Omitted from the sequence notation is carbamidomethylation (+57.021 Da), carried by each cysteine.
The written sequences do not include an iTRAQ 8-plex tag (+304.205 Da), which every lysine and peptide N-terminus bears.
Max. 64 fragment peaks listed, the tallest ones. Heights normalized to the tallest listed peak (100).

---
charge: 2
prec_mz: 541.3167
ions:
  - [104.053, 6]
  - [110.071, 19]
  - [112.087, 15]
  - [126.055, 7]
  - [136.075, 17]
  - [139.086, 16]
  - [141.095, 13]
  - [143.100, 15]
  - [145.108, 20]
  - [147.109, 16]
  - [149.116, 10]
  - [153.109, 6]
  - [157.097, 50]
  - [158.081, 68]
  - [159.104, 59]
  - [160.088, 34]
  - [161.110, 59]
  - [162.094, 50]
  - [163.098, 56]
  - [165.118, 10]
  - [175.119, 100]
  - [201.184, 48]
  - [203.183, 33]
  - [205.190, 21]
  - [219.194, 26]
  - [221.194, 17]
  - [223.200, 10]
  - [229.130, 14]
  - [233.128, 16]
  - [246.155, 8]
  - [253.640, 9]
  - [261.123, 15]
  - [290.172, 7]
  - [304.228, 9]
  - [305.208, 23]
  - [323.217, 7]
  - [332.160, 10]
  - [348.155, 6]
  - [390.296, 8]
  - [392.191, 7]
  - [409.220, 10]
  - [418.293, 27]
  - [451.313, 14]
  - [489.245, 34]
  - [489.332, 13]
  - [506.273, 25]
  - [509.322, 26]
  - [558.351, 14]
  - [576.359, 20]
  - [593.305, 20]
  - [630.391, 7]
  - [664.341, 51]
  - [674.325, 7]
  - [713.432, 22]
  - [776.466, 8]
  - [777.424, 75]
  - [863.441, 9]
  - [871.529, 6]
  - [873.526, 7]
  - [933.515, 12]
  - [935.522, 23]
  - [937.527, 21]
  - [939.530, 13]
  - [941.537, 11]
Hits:
- IASPYAR, probability 99%
Mods: only the fixed ones | Bonds covered: 6 of 6 | Protein's organism: Phaeodactylum tricornutum | Stretches of unproven order: none
Identified fragments: {"112.087": "R-NH3 immonium", "136.075": "Y immonium", "175.119": "y1", "229.130": "y2-NH3", "246.155": "y2", "253.640": "y4 2+", "332.160": "int(PYA)", "348.155": "int(SPY)", "392.191": "y3-NH3", "409.220": "y3", "418.293": "b1", "489.245": "y4-NH3", "489.332": "b2", "506.273": "y4", "558.351": "b3-H2O", "576.359": "b3", "593.305": "y5", "664.341": "y6"}

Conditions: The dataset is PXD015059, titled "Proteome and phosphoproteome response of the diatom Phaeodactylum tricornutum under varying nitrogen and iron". Species sampled: Phaeodactylum tricornutum. Experimental condition: material: cells. Proteins were subjected to digestion with trypsin. Instrument | LTQ Orbitrap Velos.